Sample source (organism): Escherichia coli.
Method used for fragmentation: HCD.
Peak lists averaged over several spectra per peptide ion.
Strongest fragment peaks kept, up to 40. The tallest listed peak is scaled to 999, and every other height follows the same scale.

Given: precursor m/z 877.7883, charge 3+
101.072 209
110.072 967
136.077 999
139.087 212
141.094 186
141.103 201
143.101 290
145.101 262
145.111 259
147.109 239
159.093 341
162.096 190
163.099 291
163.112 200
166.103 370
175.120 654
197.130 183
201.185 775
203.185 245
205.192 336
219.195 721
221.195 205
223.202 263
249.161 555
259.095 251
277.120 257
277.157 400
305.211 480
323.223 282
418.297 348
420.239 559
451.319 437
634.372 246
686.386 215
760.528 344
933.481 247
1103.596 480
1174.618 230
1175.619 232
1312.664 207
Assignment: (+304.21)-N(+0.98)TLWQVGTDHAGIATQMVVER
Probability correct: 0.90
Competing matches: none in contention
Mods: an iTRAQ 8-plex tag on the N-terminus and deamidation on N1 | Chemical formula: C107[13C]7H183N32[15N]O36S | Intensity explained: 32% | Bond coverage: 6 of 20 | From protein: Valine--tRNA ligase (valS, P07118) | Protein positions: 72-92 | Taxon: Escherichia coli | Residues whose order the peaks leave open: T2-L3, W4-H10, G12-I13, A14-E20
Assigned peaks:
- y1, 175.120
- y8, 933.481
- y10, 1103.596
- y11, 1174.618
- b1, 420.239
- b3, 634.372
- Q immonium, 101.072
- H immonium, 110.072
- W immonium, 159.093
- whole tag, 305.211
- y11 13C, 1175.619